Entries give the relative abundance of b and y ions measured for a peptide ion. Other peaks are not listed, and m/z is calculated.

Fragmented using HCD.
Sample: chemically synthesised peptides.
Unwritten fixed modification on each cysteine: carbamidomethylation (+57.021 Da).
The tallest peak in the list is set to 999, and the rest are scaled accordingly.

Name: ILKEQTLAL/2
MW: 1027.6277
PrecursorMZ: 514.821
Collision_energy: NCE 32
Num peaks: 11
132.102 996 y1
203.139 999 y2
227.175 258 b2
357.213 110 b6^2+
484.313 121 b4
612.372 107 b5
713.419 468 b6
802.467 480 y7
826.503 253 b7
897.540 197 b8
915.551 240 y8

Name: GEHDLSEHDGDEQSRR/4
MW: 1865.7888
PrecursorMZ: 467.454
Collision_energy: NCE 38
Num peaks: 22
175.119 341 y1
187.071 69 b2
273.659 169 y4^2+
324.130 111 b3
338.180 633 y5^2+
367.167 462 y9^3+
395.694 56 y6^2+
424.204 999 y7^2+
439.157 202 b4
481.718 936 y8^2+
515.229 47 y13^3+
550.247 349 y9^2+
552.241 108 b5
560.916 79 y14^3+
596.729 49 b11^2+
614.769 93 y10^2+
639.273 55 b6
658.285 341 y11^2+
714.827 112 y12^2+
768.316 77 b7
772.340 92 y13^2+
847.402 41 y7

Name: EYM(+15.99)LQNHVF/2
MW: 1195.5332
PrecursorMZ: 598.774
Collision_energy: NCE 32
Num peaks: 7
166.086 999 y1
402.214 469 y3
440.149 283 b3
516.257 483 y4
644.315 297 y5
757.399 714 y6
904.435 385 y7

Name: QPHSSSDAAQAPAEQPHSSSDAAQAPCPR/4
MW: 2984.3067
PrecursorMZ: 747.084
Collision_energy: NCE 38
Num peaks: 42
175.119 58 y1
182.092 37 b3^2+
226.119 53 b2
265.131 160 y4^2+
272.172 154 y2
300.650 27 y5^2+
363.178 168 b3
370.154 235 b7^2+
405.672 543 b8^2+
432.202 152 y3
441.191 289 b9^2+
450.210 159 b4
505.220 76 b10^2+
529.255 864 y4
537.242 73 b5
540.739 86 b11^2+
589.265 17 b12^2+
600.292 437 y5
624.274 48 b6
692.307 145 y13^2+
728.351 244 y6
739.301 502 b7
740.833 265 y14^2+
799.388 153 y7
810.338 999 b8
869.384 37 y16^2+
870.425 309 y8
881.375 711 b9
904.903 58 y17^2+
905.388 57 b27^3+
953.429 430 y18^2+
985.452 61 y9
988.948 65 y19^2+
1009.433 131 b10
1072.484 94 y10
1080.470 125 b11
1159.516 196 y11
1246.548 318 y12
1248.560 68 b13
1377.603 35 b14
1383.607 106 y13
1480.660 410 y14

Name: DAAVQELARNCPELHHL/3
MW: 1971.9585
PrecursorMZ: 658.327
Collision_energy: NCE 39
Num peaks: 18
132.102 121 y1
187.071 999 b2
258.108 698 b3
269.161 859 y2
357.177 81 b4
373.203 12 y6^2+
406.220 146 y3
519.304 40 y4
623.809 39 y10^2+
648.346 12 y5
680.351 30 y11^2+
744.872 29 y12^2+
745.399 74 y6
808.902 33 y13^2+
858.436 26 y14^2+
905.430 15 y7
954.500 20 b9
1019.473 13 y8

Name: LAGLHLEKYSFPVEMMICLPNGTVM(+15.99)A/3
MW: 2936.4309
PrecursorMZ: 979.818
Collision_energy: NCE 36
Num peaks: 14
185.128 156 b2
237.090 999 y2
242.150 262 b3
336.159 213 y3
492.293 378 b5
605.377 279 b6
705.324 249 y7
734.420 307 b7
792.925 127 b14^2+
858.445 131 b15^2+
862.515 103 b8
923.965 89 b16^2+
1112.610 87 b10
1259.678 212 b11

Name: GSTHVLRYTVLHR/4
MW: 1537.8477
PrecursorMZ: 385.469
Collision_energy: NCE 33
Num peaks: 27
145.061 95 b2
156.593 146 y2^2+
175.119 750 y1
213.135 136 y3^2+
251.145 102 b7^3+
262.669 25 y4^2+
312.178 964 y2
353.214 37 y8^3+
372.205 49 b10^3+
376.214 134 b7^2+
383.167 34 b4
425.262 619 y3
431.923 999 y10^3+
457.746 137 b8^2+
465.605 185 y11^3+
472.775 79 y7^2+
482.236 36 b5
494.616 52 y12^3+
508.270 274 b9^2+
524.330 98 y4
529.317 466 y8^2+
578.851 802 y9^2+
595.320 28 b6
625.378 38 y5
647.381 98 y10^2+
788.441 27 y6
1015.532 35 b9

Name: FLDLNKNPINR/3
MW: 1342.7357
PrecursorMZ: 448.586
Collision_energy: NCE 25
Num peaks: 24
175.119 21 y1
250.153 132 y4^2+
261.160 127 b2
289.162 66 y2
307.174 12 y5^2+
366.208 4 b6^2+
371.222 27 y6^2+
376.187 57 b3
402.246 41 y3
423.229 11 b7^2+
428.243 86 y7^2+
471.756 5 b8^2+
484.785 125 y8^2+
489.271 9 b4
499.299 394 y4
542.299 999 y9^2+
598.841 307 y10^2+
603.314 17 b5
613.342 144 y5
731.409 19 b6
741.437 32 y6
845.452 28 b7
855.480 20 y7
968.564 2 y8